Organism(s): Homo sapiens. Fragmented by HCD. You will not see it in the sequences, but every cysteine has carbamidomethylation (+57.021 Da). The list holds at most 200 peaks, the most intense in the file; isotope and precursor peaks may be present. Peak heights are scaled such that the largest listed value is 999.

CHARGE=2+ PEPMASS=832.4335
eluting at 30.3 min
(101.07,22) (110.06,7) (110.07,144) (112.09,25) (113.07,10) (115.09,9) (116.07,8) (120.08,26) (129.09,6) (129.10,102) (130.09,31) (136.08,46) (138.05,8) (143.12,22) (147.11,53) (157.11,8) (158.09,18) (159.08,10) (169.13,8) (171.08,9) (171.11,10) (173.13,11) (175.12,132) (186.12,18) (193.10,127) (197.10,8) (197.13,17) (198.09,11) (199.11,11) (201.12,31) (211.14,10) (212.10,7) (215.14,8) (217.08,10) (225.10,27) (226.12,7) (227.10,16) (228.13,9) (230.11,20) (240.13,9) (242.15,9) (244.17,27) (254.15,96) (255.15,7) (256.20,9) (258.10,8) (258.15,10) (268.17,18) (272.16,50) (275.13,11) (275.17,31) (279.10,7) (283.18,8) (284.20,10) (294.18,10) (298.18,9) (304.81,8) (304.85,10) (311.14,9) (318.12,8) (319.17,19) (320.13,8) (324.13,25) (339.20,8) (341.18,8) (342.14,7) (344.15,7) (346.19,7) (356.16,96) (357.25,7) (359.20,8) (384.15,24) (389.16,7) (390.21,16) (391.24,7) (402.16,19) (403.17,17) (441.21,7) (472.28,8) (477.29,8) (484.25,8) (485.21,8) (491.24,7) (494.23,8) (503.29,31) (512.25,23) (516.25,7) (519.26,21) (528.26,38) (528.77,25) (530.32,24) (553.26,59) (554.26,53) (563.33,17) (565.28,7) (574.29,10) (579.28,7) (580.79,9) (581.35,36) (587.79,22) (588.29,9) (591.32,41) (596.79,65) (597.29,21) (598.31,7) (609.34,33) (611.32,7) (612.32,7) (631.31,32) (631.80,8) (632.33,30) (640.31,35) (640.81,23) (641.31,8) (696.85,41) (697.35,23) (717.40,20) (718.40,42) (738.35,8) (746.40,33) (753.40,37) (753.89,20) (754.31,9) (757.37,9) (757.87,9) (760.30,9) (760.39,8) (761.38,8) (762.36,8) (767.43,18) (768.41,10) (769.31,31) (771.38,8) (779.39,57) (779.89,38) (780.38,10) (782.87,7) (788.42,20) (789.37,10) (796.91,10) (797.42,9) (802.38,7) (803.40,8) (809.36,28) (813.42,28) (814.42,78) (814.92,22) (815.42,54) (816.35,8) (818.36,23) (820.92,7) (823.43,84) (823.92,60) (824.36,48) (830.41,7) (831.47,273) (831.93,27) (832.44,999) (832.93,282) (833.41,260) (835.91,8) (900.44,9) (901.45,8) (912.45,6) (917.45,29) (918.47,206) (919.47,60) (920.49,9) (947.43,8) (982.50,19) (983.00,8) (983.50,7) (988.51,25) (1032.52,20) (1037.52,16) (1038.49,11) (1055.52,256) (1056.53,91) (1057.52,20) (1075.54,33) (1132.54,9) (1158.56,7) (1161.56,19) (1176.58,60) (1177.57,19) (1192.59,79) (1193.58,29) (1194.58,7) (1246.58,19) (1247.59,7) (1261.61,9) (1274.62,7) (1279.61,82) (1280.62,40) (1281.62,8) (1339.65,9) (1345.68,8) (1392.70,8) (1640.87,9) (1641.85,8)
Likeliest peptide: ASLLSHHSAQELAGSR
Match confidence: 0.99
PTMs: none; Elemental formula: C69H114N24O24; Protein: Hydroxymethylglutaryl-CoA synthase, mitochondrial (HMGCS2, P54868); Taxon: Homo sapiens; Observed mass: 1662.852 Da
Identified fragments: Imm-Q at 101.07; Imm-H at 110.07; Imm-R-NH3 at 112.09; y1-H2O at 157.11; y1-NH3 at 158.09; b2 at 159.08; int(SL-CO) at 173.13; y1 at 175.12; int(SH-CO) at 197.10; int(SL) at 201.12; int(SH) at 225.10; int(LAG) at 242.15; a3 at 244.17; b3-H2O at 254.15; b3-H2O 13C at 255.15; b3 at 272.16; int(HH) at 275.13; y3 at 319.17; y4 at 390.21; b5 at 472.28; y5 at 503.29; y10-H2O(2+) at 519.26; y10(2+) at 528.26; y10(2+) 13C at 528.77; y11-H2O(2+) at 587.79; y11-H2O(2+) 13C at 588.29; b6-H2O at 591.32; y11(2+) at 596.79; y11(2+) 13C at 597.29; b6 at 609.34; y12-H2O(2+) at 631.31; y12-NH3(2+) at 631.80; y6 at 632.33; y12(2+) at 640.31; y12(2+) 13C at 640.81; y12(2+) 13C2 at 641.31; y13(2+) at 696.85; y13(2+) 13C at 697.35; a7 at 718.40; b7 at 746.40; y14(2+) at 753.40; y7 at 760.39; y15(2+) at 796.91; y15(2+) 13C at 797.42; y8-H2O at 813.42; y8-NH3 at 814.42; y8-NH3 13C at 815.42; precursor-H2O(2+) at 823.43; precursor-H2O(2+) 13C at 823.92; y9 at 918.47; y9 13C at 919.47; b10 at 1032.52; y10-H2O at 1037.52; y10-NH3 at 1038.49; y10 at 1055.52; y10 13C at 1056.53; b11 at 1161.56; y11 at 1192.59; y11 13C at 1193.58; y11 13C2 at 1194.58; y12-H2O at 1261.61; y12 at 1279.61; y12 13C at 1280.62; y12 13C2 at 1281.62; b13 at 1345.68; y13 at 1392.70